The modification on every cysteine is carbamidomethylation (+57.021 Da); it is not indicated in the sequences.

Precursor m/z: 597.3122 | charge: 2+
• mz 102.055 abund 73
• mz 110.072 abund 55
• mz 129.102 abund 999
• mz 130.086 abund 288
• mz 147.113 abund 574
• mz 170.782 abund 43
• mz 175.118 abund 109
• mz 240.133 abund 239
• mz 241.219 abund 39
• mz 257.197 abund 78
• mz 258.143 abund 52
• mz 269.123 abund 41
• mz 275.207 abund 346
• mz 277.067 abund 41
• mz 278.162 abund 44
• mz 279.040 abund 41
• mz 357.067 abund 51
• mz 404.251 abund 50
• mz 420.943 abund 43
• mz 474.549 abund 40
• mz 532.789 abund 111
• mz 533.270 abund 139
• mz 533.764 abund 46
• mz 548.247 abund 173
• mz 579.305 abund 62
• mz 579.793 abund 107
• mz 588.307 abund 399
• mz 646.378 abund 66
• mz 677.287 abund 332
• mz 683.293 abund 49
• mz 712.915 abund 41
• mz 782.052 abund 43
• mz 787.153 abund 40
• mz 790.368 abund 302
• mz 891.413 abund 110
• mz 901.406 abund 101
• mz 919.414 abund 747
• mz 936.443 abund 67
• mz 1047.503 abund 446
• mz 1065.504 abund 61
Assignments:
y1 +K 147.113
y2 +K 275.207
y3 +E 404.251
y5 +EI 646.378
y8^2 +RFD 532.789
b4 548.247
b5 +E 677.287
b6 +I 790.368
b7 +E 919.414
b8 +K 1047.503
y1-H2O 129.102
y1-NH3 130.086
y2-H2O 257.197
b2-NH3 269.123
b7-H2O 901.406
a1 102.055
a7 891.413
precursor-H2O^2 588.307
internal-EK-H2O 240.133
internal-EK 258.143
Ranking: {"ERFDEIEKK": "99%"}
Modified residues: none; Calculated monoisotopic mass: 1192.6088 Da; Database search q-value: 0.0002; Measured neutral mass: 1192.610 Da

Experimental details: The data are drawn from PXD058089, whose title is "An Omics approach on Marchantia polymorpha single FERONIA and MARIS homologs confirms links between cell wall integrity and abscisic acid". Sample source (organism): Marchantia polymorpha. Thalli with rhizoids ground, urea/DTT extraction, chloroform-methanol precipitation, trypsin digest; pooled library SCX StageTip fractionation; EASY-nLC 1200 C18 nanoLC, Q Exactive Plus, data-dependent Top15 HCD. Sample conditions: run type: fraction series; material: thallus with rhizoids; pooled conditions: Tak-1, Tak-2, Mpfer-1, Mpmri-1; extract: strong cation exchange fractionation; fraction: SCX fraction 8. Enzyme: trypsin. For these measurements the instrument was Q Exactive Plus and fragmentation was done by HCD.